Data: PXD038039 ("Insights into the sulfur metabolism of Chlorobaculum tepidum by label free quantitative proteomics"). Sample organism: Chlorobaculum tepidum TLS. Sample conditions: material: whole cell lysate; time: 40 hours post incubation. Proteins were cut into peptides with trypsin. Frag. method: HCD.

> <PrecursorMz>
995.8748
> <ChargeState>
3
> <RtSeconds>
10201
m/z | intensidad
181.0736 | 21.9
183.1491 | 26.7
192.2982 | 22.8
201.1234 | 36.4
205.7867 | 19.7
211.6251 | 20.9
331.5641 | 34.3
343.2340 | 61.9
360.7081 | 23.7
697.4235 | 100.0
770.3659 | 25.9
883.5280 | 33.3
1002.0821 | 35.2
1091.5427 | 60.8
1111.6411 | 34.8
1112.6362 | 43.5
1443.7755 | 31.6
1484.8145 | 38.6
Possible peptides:
1) FGSSLDKELNIVTVSNGIDISVPVGTPVK - about even, 60%
Precursor neutral mass: 2984.603 Da
Marked peaks: 201.1234 [int. SL], 343.2340 [y3], 697.4235 [y7], 883.5280 [y9], 1091.5427 [b10], 1111.6411 [y11], 1112.6362 [y11 isotope]